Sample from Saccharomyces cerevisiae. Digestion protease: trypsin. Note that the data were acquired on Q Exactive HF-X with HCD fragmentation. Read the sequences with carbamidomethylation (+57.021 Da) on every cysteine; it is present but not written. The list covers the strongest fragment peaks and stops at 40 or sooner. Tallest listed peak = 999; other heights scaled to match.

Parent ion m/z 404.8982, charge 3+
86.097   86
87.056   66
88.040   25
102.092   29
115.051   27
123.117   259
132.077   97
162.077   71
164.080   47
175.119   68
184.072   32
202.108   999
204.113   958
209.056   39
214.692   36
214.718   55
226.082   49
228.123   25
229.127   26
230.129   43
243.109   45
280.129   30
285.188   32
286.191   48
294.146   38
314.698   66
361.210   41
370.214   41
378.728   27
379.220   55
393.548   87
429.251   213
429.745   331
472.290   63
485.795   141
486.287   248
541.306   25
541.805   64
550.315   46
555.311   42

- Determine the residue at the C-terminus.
  Arginine, written R.

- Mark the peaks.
  175.12: y(1) | 472.29: y(4) | 314.70: y(5)++ | 378.73: y(6)++ | 429.25: y(7)++ | 485.80: y(8)++ | 243.11: b(2) | 370.21: y(6)-NH3++ | 541.31: y(9)-NH3++ | 226.08: b(2)-NH3 | 87.06: a(1) | 86.10: L/I immonium

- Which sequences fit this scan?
  - NQITQRPSLR (0.99)

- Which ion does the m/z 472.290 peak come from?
  mz=472.290; ion=y(4); description=the last 4 residues (PSLR), charge 1+